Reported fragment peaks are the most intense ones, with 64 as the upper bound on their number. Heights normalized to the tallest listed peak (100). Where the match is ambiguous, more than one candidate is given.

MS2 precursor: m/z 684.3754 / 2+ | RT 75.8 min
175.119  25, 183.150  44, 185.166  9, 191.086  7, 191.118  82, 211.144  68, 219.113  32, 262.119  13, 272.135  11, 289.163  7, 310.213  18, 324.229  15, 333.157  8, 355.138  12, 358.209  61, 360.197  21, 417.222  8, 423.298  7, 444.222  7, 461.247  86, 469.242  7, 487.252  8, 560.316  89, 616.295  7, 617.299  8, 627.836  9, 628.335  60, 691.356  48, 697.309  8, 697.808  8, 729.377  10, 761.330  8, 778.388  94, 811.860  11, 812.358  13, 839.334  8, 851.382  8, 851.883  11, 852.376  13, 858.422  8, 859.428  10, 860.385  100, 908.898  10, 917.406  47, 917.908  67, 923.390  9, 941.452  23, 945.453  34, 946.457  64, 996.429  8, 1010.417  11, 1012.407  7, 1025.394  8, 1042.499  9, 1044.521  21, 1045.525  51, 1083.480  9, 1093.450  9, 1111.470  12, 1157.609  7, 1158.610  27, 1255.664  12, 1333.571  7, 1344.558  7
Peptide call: IPLVSELEEPGGK (high)
Molecular formula: C61H102N14O21
Mass error: +1.4 ppm
Matched intensity: 20%
Backbone bonds with an ion: 9 of 12
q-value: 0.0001
Organism: Chlamydomonas reinhardtii
Neutral mass: 1366.736 Da
Matched peaks: [(358.209, "y4"), (487.252, "y5"), (616.295, "y6"), (729.377, "y7"), (858.422, "y8"), (945.453, "y9"), (1044.521, "y10"), (1157.609, "y11"), (627.836, "y12^2"), (211.144, "b2"), (324.229, "b3"), (423.298, "b4"), (469.242, "y5-H2O"), (183.150, "a2")]

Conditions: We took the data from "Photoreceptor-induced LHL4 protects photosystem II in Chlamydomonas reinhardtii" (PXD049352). In terms of species, the sample is from Chlamydomonas reinhardtii. Enzymatic digestion was performed using trypsin. Recorded on Orbitrap Exploris 480.